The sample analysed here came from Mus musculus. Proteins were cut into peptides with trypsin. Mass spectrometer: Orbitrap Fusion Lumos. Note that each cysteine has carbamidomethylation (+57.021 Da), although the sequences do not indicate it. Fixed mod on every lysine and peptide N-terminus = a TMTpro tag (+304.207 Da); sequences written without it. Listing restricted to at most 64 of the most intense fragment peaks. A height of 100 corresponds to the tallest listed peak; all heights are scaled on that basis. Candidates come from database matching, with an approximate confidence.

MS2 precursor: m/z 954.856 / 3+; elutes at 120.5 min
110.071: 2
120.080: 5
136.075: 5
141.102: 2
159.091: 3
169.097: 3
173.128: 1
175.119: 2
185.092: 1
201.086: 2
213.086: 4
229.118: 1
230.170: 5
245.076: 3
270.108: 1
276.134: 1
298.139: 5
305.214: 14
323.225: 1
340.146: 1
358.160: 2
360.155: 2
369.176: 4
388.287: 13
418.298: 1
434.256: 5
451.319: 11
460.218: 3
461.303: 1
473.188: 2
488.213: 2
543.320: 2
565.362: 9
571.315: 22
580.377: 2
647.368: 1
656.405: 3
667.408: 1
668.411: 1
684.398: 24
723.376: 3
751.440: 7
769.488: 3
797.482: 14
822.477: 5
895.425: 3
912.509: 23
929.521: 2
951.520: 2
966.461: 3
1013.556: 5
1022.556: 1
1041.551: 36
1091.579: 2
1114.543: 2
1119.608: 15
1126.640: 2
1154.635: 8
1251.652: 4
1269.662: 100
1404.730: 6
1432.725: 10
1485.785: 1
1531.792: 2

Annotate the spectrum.
y1+ at 451.319; y2+ at 565.362; y3+ at 751.440; y4+ at 822.477; y5+ at 951.520; y6+ at 1022.556; y7+ at 1119.608; b1+ at 434.256; b2+ at 571.315; b3+ at 684.398; b4+ at 797.482; b5+ at 912.509; b6+ at 1041.551; b7+ at 1154.635; b8+ at 1269.662; b9+ at 1432.725; b10+ at 1531.792; b8-H2O+ at 1251.652; a2+ at 543.320; a3+ at 656.405; a4+ at 769.488; a6+ at 1013.556; a7+ at 1126.640; a9+ at 1404.730; int. PA-CO at 141.102; int. PA at 169.097; int. AE at 201.086; int. ID at 229.118; int. DE at 245.076; int. PAE at 298.139; int. IDE at 358.160; int. PAEA at 369.176; int. DELD at 473.188; imm. H at 110.071; imm. Y at 136.075; imm. W at 159.091; whole tag at 305.214

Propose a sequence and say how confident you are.
EHLIDELDYVLVPAEAWNK
Est. probability: 0.99

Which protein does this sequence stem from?
Ubiquitin carboxyl-terminal hydrolase 4 (Usp4, P35123), residues 85 to 103.

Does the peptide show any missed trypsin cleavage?
None were missed.

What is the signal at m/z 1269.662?
Ion: b8+. m/z: 1269.662. Corresponds to the first 8 residues (EHLIDELD), charge 1+.

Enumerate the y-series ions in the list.
y1, y2, y3, y4, y5, y6 and y7.